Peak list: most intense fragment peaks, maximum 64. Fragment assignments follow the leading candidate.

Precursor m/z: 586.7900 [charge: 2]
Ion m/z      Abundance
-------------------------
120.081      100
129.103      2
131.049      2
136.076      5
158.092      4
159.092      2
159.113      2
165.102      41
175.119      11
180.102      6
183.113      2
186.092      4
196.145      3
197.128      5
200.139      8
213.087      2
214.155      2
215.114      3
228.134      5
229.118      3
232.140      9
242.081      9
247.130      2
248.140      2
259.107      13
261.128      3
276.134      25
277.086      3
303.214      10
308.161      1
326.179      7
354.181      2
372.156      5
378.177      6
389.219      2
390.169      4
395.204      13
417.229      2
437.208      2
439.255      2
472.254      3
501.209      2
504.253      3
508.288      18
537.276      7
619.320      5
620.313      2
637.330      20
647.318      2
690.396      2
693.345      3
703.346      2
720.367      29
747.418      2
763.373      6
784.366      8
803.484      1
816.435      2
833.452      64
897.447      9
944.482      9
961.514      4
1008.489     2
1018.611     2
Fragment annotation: 175.119 -> y(1)+ +R | 232.140 -> y(2)+ +G | 395.204 -> y(3)+ +Y | 508.288 -> y(4)+ +L | 637.330 -> y(5)+ +E | 784.366 -> y(6)+ +M[+15.9949] | 897.447 -> y(7)+ +L | 276.134 -> b(2)+ +FQ | 389.219 -> b(3)+ +L | 158.092 -> y(1)-NH3+ | 215.114 -> y(2)-NH3+ | 378.177 -> y(3)-NH3+ | 619.320 -> y(5)-H2O+ | 720.367 -> y(6)-CH4SO+ | 833.452 -> y(7)-CH4SO+ | 961.514 -> y(8)-CH4SO+ | 1008.489 -> y(8)-NH3+ | 504.253 -> y(8)-H2O++ | 259.107 -> b(2)-NH3+ | 472.254 -> b(4)-CH4SO+ | 248.140 -> a(2)+ | 261.128 -> int(LM[+15.9949]) | 277.086 -> int(M[+15.9949]E) | 372.156 -> int(LM[+15.9949]E-H2O) | 390.169 -> int(LM[+15.9949]E) | 120.081 -> F immonium | 136.076 -> Y immonium
Possible identities:
1. FQLM[+15.9949]ELYGR (0.99)
Modified residues: oxidation on M4
Mass error: -3.5 ppm
Explained intensity: 69%
Order taken from the database: F1-Q2

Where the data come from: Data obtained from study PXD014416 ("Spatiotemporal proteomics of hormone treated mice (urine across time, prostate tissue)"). The analysed material came from Mus musculus. Urine: 3 kDa filter, urea in-solution trypsin digestion, C18 desalting. Prostate: SDS/deoxycholate homogenization, 30 kDa filter-aided trypsin digestion, SCX and C18 cleanup. NanoLC C18, Q Exactive HF, top-15 DDA HCD, label-free. Recorded for this sample: material: urine; treatment: untreated (before hormone pellet); time: 0 weeks. Digestion protease: trypsin. Precursor fragmentation: HCD.